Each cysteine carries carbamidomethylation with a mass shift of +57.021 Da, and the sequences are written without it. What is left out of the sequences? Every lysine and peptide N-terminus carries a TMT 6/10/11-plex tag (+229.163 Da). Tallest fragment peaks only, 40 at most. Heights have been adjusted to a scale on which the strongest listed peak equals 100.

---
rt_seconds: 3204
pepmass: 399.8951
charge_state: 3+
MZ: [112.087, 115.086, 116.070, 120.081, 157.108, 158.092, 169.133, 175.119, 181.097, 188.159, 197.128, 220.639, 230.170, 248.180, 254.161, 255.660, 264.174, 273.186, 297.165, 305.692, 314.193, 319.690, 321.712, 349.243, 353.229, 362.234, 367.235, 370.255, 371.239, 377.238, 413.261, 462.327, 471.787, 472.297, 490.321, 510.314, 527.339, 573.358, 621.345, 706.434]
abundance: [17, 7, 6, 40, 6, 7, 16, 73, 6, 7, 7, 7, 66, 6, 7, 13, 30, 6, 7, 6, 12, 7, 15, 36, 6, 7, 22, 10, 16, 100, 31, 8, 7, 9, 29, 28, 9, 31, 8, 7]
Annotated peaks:
175.119 → y1
527.339 → y4
264.174 → y4^2+
377.238 → b1
490.321 → b2
157.108 → y1-H2O
158.092 → y1-NH3
314.193 → y2-NH3
413.261 → y3-NH3
510.314 → y4-NH3
255.660 → y4-NH3^2+
305.692 → y5-H3PO4^2+
362.234 → y6-H3PO4^2+
573.358 → b3-H3PO4
349.243 → a1
462.327 → a2
367.235 → prec-H3PO4^3+
169.133 → int PV-CO
197.128 → int PV
353.229 → int PVR
112.087 → immonium R-NH3
120.081 → immonium F
230.170 → cleaved tag
Candidates:
- FLT[+79.9663]PVRR	fair
- FIT[+79.9663]PVRR	speculative
Mass alone cannot separate the I and L versions.
Observed mass: 1196.663 Da

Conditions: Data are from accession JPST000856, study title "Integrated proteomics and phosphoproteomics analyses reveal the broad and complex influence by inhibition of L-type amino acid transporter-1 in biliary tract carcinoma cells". Origin (species): Homo sapiens. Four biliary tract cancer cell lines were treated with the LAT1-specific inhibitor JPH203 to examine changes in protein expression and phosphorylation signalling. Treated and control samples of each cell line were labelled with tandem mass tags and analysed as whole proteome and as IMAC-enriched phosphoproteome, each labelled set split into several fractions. Experimental condition: strain: KKU-213; material: biliary tract cancer cells; extract: IMAC phosphopeptide enrichment. The proteins underwent trypsin digestion. The instrument was Q Exactive.